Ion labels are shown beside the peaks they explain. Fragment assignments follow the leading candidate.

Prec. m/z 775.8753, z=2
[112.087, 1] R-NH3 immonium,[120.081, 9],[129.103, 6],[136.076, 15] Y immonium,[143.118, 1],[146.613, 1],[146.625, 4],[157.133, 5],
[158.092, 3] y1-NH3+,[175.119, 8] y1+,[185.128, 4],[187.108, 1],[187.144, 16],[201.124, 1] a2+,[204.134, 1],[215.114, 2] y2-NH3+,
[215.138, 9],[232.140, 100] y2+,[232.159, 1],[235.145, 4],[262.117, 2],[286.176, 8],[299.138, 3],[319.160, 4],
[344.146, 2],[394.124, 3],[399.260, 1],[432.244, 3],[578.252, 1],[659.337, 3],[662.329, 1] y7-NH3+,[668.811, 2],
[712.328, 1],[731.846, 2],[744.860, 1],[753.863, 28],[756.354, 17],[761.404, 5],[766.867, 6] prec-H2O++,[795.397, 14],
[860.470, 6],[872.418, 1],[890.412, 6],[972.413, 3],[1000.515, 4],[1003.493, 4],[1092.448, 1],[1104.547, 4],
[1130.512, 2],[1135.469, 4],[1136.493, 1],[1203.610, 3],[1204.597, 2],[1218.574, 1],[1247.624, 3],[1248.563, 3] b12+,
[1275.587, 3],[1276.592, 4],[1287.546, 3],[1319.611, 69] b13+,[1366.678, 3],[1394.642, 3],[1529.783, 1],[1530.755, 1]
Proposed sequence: EVLNTDAEVYGGAGR
Estimated confidence: outside chance, 30%
Alternatives: another sequence or form - favoured, 70%
Observed mass: 1549.736 Da

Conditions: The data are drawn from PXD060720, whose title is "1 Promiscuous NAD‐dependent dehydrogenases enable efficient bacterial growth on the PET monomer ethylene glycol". organism=Paracoccus denitrificans SD1. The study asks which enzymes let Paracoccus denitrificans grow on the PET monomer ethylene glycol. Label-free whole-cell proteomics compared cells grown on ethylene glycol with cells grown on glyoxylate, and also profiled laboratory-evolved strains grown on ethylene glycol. Sample conditions: material: cells. The proteins had been digested by trypsin. Acquired on Orbitrap Exploris 480 with HCD.